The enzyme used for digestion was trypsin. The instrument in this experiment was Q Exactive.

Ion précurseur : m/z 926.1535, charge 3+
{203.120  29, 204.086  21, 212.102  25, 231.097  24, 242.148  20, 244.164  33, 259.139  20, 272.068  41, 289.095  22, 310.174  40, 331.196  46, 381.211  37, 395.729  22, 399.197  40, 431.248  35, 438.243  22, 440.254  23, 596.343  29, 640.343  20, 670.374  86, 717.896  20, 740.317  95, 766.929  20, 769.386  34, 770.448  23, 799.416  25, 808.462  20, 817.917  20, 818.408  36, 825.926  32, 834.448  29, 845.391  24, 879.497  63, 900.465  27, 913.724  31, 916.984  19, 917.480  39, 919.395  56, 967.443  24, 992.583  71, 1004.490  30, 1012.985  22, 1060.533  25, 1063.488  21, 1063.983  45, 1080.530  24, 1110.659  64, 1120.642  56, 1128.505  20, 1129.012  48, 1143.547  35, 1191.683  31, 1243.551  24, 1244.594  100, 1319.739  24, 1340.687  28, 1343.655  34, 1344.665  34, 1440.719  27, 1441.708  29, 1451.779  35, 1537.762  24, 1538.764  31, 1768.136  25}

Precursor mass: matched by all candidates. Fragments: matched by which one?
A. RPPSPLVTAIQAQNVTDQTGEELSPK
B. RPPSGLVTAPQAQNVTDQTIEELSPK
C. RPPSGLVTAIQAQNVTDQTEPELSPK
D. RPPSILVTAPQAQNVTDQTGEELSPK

Best fit: C
Totals of matched b and y ions: 3 for A, 6 for B, 18 for C and 3 for D.

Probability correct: 99%
Assignments:
y2: 244.16
y3: 331.20
y6: 670.37
y7: 799.42
y8: 900.47
y10: 1143.55
y11: 1244.59
y12: 1343.66
b4: 438.24
b8: 808.46
b9: 879.50
b9^2: 440.25
b10: 992.58
b11: 1120.64
b12: 1191.68
b12^2: 596.34
b13: 1319.74
b15^2: 766.93
b8-18^2: 395.73
b9-18^2: 431.25
y12 isotope: 1344.67